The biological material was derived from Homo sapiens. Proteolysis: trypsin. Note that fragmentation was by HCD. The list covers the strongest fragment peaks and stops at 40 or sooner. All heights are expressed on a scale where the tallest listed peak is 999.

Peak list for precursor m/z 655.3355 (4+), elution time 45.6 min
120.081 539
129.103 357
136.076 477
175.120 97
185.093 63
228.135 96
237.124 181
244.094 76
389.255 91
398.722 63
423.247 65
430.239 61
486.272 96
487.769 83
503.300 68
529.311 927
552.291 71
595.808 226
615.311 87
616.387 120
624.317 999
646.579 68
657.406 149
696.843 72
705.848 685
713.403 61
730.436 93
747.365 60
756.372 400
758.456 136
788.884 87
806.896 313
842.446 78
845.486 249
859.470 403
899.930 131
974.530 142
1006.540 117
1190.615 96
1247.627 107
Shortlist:
* KFINLNEFTTYGSEESTKPASVR | 99%
Chemical formula: C116H180N30O39
Theoretical neutral mass: 2617.3024 Da
Precursor mass error: +4.0 ppm
Intensity explained: 87%
Cleavages seen: 16 of 22
Protein match: Mediator of RNA polymerase II transcription subunit 24 (MED24, O75448)
Location: 467-489
Species: Homo sapiens
Residues whose order the peaks leave open: K1-I3, N6-E7, P19-V22
Fragment ions:
120.081 539 immonium F
129.103 357 ?
136.076 477 immonium Y
175.120 97 y1
185.093 63 ?
228.135 96 internal IN
237.124 181 ?
244.094 76 internal NE
389.255 91 b3
398.722 63 ?
423.247 65 y8++
430.239 61 b7++
486.272 96 b4-NH3
487.769 83 y9++
503.300 68 b4
529.311 927 y5
552.291 71 y10++
595.808 226 y11++
615.311 87 y12-H2O++
616.387 120 b5
624.317 999 y12++
646.579 68 ?
657.406 149 y6
696.843 72 y13-H2O++
705.848 685 y13++
713.403 61 b6-NH3
730.436 93 ?
747.365 60 y14-H2O++
756.372 400 y14++
758.456 136 y7
788.884 87 ?
806.896 313 y15++
842.446 78 b7-NH3
845.486 249 y8
859.470 403 b7
899.930 131 ?
974.530 142 y9
1006.540 117 b8
1190.615 96 y11
1247.627 107 y12